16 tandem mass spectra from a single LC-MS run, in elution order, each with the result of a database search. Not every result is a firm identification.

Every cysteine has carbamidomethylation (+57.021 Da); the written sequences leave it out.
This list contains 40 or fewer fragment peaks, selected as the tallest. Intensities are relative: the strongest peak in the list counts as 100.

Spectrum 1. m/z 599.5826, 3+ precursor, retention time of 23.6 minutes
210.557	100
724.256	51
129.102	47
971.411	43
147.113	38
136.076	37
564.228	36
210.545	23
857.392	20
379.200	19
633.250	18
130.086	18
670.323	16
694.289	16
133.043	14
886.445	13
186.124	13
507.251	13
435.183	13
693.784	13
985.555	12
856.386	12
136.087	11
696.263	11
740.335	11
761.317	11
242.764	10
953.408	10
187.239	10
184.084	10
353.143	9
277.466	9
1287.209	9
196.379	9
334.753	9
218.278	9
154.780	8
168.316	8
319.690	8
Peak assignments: y1 147.11, y3 379.20, y5 670.32, y7 856.39, y8 971.41, b3 435.18, b4 564.23, b5 724.26, y1-H2O 129.10, y1-NH3 130.09, y8-H2O 953.41, a5 696.26, immonium C(cam) 133.04, immonium Y 136.08, y7 M+1 857.39
Leading candidate: RM(+15.99)MECVDGEYQTMK with an M+3 precursor
Confidence: toss-up, 55%
Close rivals: RMM(+15.99)ECVDGEYQTMK with an M+3 precursor - toss-up, 40%
The peaks do not settle the modification site.

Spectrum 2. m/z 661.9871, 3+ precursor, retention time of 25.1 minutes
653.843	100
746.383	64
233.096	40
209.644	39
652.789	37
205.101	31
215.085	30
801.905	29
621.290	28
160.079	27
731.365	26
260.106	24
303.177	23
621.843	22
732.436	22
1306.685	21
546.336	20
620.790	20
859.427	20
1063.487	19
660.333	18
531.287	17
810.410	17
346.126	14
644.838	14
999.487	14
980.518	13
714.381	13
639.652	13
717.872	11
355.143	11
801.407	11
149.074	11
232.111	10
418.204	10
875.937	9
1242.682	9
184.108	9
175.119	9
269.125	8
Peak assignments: y5 546.34, y7 732.44, y9 980.52, y13 1306.69, y13^2 653.84, y15^2 717.87, y16^2 746.38, y17^2 810.41, y18^2 875.94, b2 233.10, y13-CH4SO 1242.68, y13-CH4SO^2 621.84, y13-H2O^2 644.84, y16-CH4SO^2 714.38, y17-H2O^2 801.41, y17-NH3^2 801.91, b2-H2O 215.09, b3-H2O 346.13, a2 205.10, int(MQ-CO) 232.11, int(MQ) 260.11
Leading candidate: MTMQGGAPGTATM(+15.99)SVSGVRK with an M+1 precursor
Confidence: very likely, 90%
Bond coverage: 8 of 19 | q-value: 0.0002

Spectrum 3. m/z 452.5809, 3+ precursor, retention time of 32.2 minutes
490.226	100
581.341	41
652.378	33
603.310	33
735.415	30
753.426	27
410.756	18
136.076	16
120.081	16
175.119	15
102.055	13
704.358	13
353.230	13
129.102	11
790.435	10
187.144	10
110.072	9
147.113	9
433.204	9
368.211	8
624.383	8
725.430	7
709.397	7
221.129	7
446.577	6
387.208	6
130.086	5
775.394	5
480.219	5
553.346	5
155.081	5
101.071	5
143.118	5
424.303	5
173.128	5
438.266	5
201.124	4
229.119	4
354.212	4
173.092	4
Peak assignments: y1 175.12, y3 433.20, y4 490.23, y5 603.31, y6 704.36, y7 775.39, b3 353.23, b5 581.34, b6 652.38, b7 753.43, b7-H2O 735.42, b7-H2O^2 368.21, a5 553.35, a6 624.38, a7 725.43, p-H2O^3 446.58, int(AT-H2O) 155.08, int(AT) 173.09, int(VE-CO) 201.12, int(VE) 229.12, immonium E 102.06
Leading candidate: (+26.02)-RAVVEATLGEER
Confidence: likely, 75%

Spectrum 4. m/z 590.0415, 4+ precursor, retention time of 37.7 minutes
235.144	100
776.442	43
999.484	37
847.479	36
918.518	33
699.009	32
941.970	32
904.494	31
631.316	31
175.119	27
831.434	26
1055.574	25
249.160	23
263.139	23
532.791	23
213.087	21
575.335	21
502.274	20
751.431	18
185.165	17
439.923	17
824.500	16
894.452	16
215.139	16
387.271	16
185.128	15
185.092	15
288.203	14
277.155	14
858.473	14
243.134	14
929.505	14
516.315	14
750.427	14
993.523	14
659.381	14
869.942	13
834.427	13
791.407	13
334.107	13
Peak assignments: y1 175.12, y2 288.20, y3 387.27, y8 776.44, y9 847.48, y10 918.52, y11 1055.57, y16^2 834.43, y17^2 869.94, y19^2 941.97, y20^2 999.48, y21^3 699.01, b2 263.14, a2 235.14, int(PN(+0.98)-CO) 185.09, int(PN(+0.98)) 213.09
Leading candidate: VYPN(+0.98)GSADVNHFHAAGGAGFVIR
Confidence: very likely, 90%
Bond coverage: 12 of 22

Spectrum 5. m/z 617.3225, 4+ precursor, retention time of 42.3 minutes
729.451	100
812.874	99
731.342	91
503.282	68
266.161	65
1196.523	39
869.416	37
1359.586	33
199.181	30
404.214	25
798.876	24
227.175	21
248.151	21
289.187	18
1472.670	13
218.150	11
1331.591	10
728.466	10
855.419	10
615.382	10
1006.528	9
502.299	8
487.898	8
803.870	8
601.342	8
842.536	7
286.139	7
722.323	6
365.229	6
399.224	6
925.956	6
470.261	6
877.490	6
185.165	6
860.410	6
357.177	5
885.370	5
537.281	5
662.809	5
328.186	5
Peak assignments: y2 218.15, y3 289.19, y4 404.21, y5 503.28, y7 729.45, y7^2 365.23, y8 842.54, b2 266.16, b9^2 537.28, b13^2 731.34, b13^3 487.90, b14^2 812.87, b15^2 869.42, b16^2 925.96, b2-H2O 248.15, b14-H2O^2 803.87, b15-H2O^2 860.41, int(II-CO) 199.18, int(II) 227.18, int(VN(+0.98)A) 286.14, int(IVN(+0.98)) 328.19, int(VN(+0.98)AA) 357.18, int(IVN(+0.98)A) 399.22
Leading candidate: HKPEFTPHVDTGDYIIIVN(+0.98)AAK
Confidence: very likely, 90%
Bond coverage: 10 of 21 | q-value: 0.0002

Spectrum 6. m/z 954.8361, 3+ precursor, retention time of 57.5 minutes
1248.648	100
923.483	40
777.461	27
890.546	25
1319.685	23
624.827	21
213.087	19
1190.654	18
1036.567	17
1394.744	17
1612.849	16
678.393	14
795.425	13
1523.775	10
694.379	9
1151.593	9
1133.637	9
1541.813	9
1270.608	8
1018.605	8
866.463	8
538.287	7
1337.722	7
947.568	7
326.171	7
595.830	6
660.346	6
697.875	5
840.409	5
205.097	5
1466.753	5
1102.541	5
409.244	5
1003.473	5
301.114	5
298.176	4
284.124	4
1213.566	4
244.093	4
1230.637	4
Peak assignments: y3 409.24, y4 538.29, y6 694.38, y7 795.43, y8 866.46, y9 923.48, y10 1036.57, y11 1151.59, y12 1248.65, y12^2 624.83, y13 1319.69, y13^2 660.35, y14 1466.75, y15 1523.78, b7 678.39, b8 777.46, b9 890.55, b10 947.57, b11 1018.61, b12 1133.64, b13 1190.65, b13^2 595.83, b14 1337.72, b15 1394.74, b15^2 697.88, b16 1541.81, b17 1612.85, y12-H2O 1230.64, int(GF) 205.10, int(PD) 213.09, int(GAD) 244.09, int(APD) 284.12, int(GADG) 301.11, int(PDI) 326.17
Leading candidate: AILHSGVVIGADGFGFAPDIGATGVEYVK with an M+2 precursor
Confidence: near certain, 99%
Bond coverage: 19 of 28 | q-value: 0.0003

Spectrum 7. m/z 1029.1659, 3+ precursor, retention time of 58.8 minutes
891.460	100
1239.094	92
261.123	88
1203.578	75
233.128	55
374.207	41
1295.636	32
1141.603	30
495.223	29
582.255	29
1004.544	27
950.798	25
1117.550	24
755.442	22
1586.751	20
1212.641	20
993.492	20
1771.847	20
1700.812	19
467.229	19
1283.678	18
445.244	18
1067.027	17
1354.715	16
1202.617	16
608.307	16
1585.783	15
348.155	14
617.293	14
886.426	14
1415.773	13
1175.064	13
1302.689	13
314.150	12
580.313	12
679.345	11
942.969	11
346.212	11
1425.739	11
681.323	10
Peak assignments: y5 582.26, y6 681.32, y8 891.46, y9 1004.54, y10 1141.60, y11 1212.64, y12 1283.68, y13 1354.72, y14 1425.74, y15 1585.78, y16 1700.81, y17 1771.85, y17^2 886.43, y18^2 942.97, y19^2 993.49, y20^2 1067.03, y21^2 1117.55, y22^2 1175.06, y23^2 1203.58, y24^2 1239.09, y27^3 950.80, b4 495.22, b5 608.31, b6 679.35, b25^2 1295.64, b3-H2O 314.15, a4 467.23, a5 580.31, int(PY-CO) 233.13, int(PY) 261.12, int(SPY) 348.16, int(PYI) 374.21, int(PYIA) 445.24, int(PYIAGD) 617.29
Leading candidate: FSPYIAGDTFTLADCAAAAHLPLVSSCTK with an M+1 precursor
Confidence: near certain, 99%
Bond coverage: 22 of 28 | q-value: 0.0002

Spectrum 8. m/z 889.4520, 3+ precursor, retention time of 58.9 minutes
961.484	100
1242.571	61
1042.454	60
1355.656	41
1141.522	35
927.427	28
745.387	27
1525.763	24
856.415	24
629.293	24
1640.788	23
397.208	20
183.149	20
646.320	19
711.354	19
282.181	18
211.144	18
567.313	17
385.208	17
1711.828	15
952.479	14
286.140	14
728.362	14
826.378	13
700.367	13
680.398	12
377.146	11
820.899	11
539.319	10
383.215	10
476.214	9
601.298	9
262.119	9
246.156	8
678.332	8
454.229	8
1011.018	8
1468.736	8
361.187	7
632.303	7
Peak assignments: y2 246.16, y3 383.22, y6 711.35, y7 826.38, y8 927.43, y9 1042.45, y10 1141.52, y11 1242.57, y12 1355.66, y12^2 678.33, y13 1468.74, y14 1525.76, y15 1640.79, y15^2 820.90, y16 1711.83, y16^2 856.42, y18^2 961.48, y19^2 1011.02, b4 385.21, b6 646.32, b7 745.39, y18-H2O^2 952.48, b6-NH3 629.29, b7-NH3 728.36, int(PI-CO) 183.15, int(PI) 211.14, int(FN) 262.12, int(PIA) 282.18, int(GLD) 286.14, int(FNV) 361.19, int(DFN) 377.15, int(PIAN(+0.98)) 397.21, int(PIAN(+0.98)G) 454.23, int(DFNV) 476.21, int(PIAN(+0.98)GI) 567.31
Leading candidate: VGLDFNVPIAN(+0.98)GILTVDTDEQAHAR
Confidence: near certain, 98%
Bond coverage: 16 of 24 | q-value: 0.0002

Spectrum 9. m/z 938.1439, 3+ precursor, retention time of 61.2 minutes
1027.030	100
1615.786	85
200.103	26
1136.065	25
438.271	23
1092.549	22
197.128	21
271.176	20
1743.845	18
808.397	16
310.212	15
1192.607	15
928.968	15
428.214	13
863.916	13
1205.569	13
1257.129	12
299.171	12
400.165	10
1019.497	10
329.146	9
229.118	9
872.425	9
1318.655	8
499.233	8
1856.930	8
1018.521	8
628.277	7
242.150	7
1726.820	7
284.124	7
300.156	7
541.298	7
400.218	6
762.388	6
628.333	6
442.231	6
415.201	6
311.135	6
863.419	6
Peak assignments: y6 762.39, y8 1019.50, y9 1205.57, y10 1318.66, y13 1615.79, y13^2 808.40, y14 1743.85, y14^2 872.43, y15 1856.93, y15^2 928.97, y17^2 1027.03, y18^2 1092.55, y19^2 1136.07, y20^2 1192.61, y21^2 1257.13, b3 200.10, b4 299.17, b5 428.21, b6 541.30, b7 628.33, y14-NH3 1726.82, y14-H2O^2 863.42, y14-NH3^2 863.92, y17-NH3^2 1018.52, a4 271.18, a5 400.22, int(PV) 197.13, int(VE) 229.12, int(IQ) 242.15, int(AVE) 300.16, int(PVI) 310.21, int(SMPV) 415.20, int(PVIQ) 438.27
Leading candidate: AGAVELSMPVIQPAELWQETGRWDK with an M+1 precursor
Confidence: near certain, 99%
Bond coverage: 13 of 24 | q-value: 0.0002

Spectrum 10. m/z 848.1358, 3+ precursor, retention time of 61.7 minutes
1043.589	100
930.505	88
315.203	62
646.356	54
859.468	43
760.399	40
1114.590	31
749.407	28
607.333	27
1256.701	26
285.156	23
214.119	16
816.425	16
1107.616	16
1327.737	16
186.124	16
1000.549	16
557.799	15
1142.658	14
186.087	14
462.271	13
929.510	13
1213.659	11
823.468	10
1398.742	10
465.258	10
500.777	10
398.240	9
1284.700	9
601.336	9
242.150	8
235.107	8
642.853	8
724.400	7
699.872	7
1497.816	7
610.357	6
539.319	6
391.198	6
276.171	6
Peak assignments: y3 315.20, y4 462.27, y6 646.36, y7 760.40, y8 859.47, y9 930.51, y10 1043.59, y11 1142.66, y12 1256.70, y13 1327.74, b3 391.20, b5 601.34, b7 816.43, b8 929.51, b8^2 465.26, b9 1000.55, b9^2 500.78, b10 1114.59, b10^2 557.80, b11 1213.66, b11^2 607.33, b12 1284.70, b12^2 642.85, b13 1398.74, b13^2 699.87, b14 1497.82, b14^2 749.41, a2 235.11, int(AN) 186.09, int(NV-CO) 186.12, int(NV) 214.12, int(FK) 276.17, int(ANV) 285.16, int(LANV) 398.24, int(PITNL) 539.32, int(PITNLA) 610.36
Leading candidate: DFKPITNLANVANVIAVNPSFPAK with an M+2 precursor
Confidence: near certain, 99%
Bond coverage: 16 of 23 | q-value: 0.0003

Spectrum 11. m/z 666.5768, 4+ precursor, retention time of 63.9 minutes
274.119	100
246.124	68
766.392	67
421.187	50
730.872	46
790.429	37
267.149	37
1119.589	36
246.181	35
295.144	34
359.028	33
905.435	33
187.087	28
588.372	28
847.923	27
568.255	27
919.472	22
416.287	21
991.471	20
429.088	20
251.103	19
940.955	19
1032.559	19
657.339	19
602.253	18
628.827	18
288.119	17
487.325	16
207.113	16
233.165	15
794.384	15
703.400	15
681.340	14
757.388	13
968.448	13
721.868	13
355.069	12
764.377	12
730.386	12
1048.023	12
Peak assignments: y2 246.18, y4 416.29, y5 487.33, y6 588.37, y7 703.40, y8 790.43, y9 919.47, y10 1032.56, y11 1119.59, y12^2 628.83, y13^2 657.34, y14^2 730.87, y15^2 766.39, y16^2 847.92, y17^2 905.44, y18^2 940.96, y19^2 991.47, y20^2 1048.02, b2 274.12, b3 421.19, b4 568.26, b5 681.34, b8 968.45, y14-H2O^2 721.87, y15-H2O^2 757.39, b6-H2O 764.38, a2 246.12, int(FF-CO) 267.15, int(TAD) 288.12, int(FF) 295.14
Leading candidate: SWFFLTADYAFGHSLESDTAAVVK with an M+1 precursor
Confidence: near certain, 99%
Bond coverage: 20 of 23 | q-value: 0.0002

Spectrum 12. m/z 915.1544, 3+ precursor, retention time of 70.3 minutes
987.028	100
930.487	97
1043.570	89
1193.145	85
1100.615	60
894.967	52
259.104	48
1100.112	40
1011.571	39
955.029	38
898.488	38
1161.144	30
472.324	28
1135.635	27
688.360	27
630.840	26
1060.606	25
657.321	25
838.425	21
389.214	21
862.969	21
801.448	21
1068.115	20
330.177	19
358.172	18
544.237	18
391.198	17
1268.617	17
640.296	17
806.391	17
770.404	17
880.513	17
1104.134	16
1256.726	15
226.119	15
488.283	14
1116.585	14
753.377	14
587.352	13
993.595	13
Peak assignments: y4 472.32, y5 587.35, y11^2 630.84, y12^2 688.36, y15^2 838.43, y16^2 894.97, y17^2 930.49, y18^2 987.03, y19^2 1043.57, y20^2 1100.11, y21^2 1135.64, y22^2 1193.15, b3 259.10, b4 358.17, b6 544.24, b7 657.32, b8 770.40, y16-CH4SO^2 862.97, y17-CH4SO^2 898.49, y18-CH4SO^2 955.03, y19-CH4SO^2 1011.57, y20-CH4SO^2 1068.12, y22-CH4SO^2 1161.14, b7-NH3 640.30, b8-NH3 753.38, a4 330.18, y20^2 M+1 1100.62
Leading candidate: SGNVDALLLALQTADM(+15.99)AALRDDLLAR with an M+1 precursor
Confidence: near certain, 99%
Bond coverage: 13 of 25 | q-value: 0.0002

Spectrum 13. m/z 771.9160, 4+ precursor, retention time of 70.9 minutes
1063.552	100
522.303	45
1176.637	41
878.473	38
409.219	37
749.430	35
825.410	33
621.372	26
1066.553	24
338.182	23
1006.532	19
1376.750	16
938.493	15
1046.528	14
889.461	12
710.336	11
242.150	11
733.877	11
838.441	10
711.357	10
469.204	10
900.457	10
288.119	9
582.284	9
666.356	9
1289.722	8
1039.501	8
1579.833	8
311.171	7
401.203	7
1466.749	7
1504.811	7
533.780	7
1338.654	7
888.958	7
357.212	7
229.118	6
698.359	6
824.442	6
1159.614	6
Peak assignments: y2 338.18, y3 409.22, y4 522.30, y5 621.37, y6 749.43, y7 878.47, y8 1006.53, y9 1063.55, y10 1176.64, y11 1289.72, y12 1376.75, y13 1504.81, b2 229.12, b3 357.21, b9 825.41, b10 938.49, b11 1066.55, b11^2 533.78, b14^2 698.36, b15 1466.75, b15^2 733.88, b16 1579.83, y9-NH3 1046.53, y10-NH3 1159.61, b7-H2O^2 311.17, b18-H2O^2 888.96, int(LQ) 242.15, int(TDA) 288.12, int(LTDA) 401.20, int(PGAGGE) 469.20, b18-H2O^2 M+1 889.46
Leading candidate: DLKPGAGGELQLTDAIQSLLGQEQVLAYR with an M+1 precursor
Confidence: near certain, 99%
Bond coverage: 19 of 28 | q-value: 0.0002

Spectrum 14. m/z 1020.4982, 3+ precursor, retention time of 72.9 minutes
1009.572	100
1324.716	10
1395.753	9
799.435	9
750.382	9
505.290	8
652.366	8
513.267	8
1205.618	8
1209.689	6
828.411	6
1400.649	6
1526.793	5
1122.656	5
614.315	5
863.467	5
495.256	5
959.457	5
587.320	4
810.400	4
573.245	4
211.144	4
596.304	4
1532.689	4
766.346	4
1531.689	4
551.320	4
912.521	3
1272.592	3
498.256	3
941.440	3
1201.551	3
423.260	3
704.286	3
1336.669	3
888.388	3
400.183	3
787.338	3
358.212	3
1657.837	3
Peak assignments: y3 423.26, y4 551.32, y5 652.37, y6 799.44, y7 912.52, y8 1009.57, y8^2 505.29, y9 1122.66, y10 1209.69, y11 1324.72, y12 1395.75, y13 1526.79, y14 1657.84, b5 400.18, b6 513.27, b7 614.32, b9 828.41, b10 959.46, b13 1201.55, b14 1272.59, b15 1400.65, b16 1531.69, b6-H2O 495.26, b7-H2O 596.30, b9-H2O 810.40, b10-H2O 941.44, int(IP) 211.14, int(PLF) 358.21, int(PALTD) 498.26, int(PLFTQ) 587.32, int(PLFTQY) 750.38, b16 M+1 1532.69
Leading candidate: GSSPALTDVMGGQAQMMADSIPLFTQYIK with an M+2 precursor
Confidence: near certain, 99%
Bond coverage: 19 of 28 | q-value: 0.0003

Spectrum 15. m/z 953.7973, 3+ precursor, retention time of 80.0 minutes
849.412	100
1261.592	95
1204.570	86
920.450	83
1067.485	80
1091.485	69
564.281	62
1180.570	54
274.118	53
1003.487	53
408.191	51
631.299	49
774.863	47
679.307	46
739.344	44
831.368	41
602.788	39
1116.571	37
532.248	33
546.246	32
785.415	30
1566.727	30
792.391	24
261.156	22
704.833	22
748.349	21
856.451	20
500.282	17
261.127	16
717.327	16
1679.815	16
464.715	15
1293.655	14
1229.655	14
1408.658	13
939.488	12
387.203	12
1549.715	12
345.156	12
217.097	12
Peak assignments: y2 261.16, y10 1067.49, y11 1180.57, y12 1293.66, b6 717.33, b7 831.37, b9 1091.49, b10 1204.57, b11 1261.59, b12 1408.66, b14 1566.73, b15 1679.82, b14-NH3 1549.72
Leading candidate: PFDPLM(+15.99)NPYLGFSALLMAGLDGVM(+31.99)NK
Confidence: toss-up, 40%

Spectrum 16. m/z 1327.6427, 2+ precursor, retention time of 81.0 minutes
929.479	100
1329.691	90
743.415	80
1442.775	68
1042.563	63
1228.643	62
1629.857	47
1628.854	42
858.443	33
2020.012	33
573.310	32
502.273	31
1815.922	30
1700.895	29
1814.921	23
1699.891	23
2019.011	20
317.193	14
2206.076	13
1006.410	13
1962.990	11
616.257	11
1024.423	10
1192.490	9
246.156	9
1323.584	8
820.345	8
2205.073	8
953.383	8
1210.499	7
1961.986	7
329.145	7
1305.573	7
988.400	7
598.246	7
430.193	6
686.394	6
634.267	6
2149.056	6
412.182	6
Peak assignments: y2 246.16, y3 317.19, y5 502.27, y6 573.31, y7 686.39, y8 743.42, y9 858.44, y10 929.48, y11 1042.56, y12 1228.64, y13 1329.69, y14 1442.78, y15 1628.85, y16 1699.89, y17 1814.92, y18 1961.99, y19 2019.01, y21 2205.07, b7 634.27, b10 953.38, b11 1024.42, b12 1210.50, b13 1323.58, b4-H2O 329.15, b5-H2O 430.19, b7-H2O 616.26, b9-H2O 820.35, b11-H2O 1006.41, b12-H2O 1192.49, b13-H2O 1305.57, y15 M+1 1629.86, y16 M+1 1700.90, y17 M+1 1815.92, y18 M+1 1962.99, y19 M+1 2020.01, y21 M+1 2206.08
Leading candidate: TSSATGEGFDAWLTWIADGLAGQAAR with an M+2 precursor
Confidence: near certain, 99%
Bond coverage: 18 of 25 | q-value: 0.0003

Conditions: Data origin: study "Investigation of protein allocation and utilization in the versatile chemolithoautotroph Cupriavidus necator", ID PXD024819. The sample was sourced from Cupriavidus necator H16. Experimental condition: strain: H16 (DSM 428); genome: GCA_000009285.2; material: whole cells; setting: chemostat steady state; medium: minimal medium, ammonium limitation (fructose carbon source); dilution rate: 0.20 per hour. enzyme=trypsin. For these measurements the instrument was Q Exactive HF and fragmentation was done by HCD.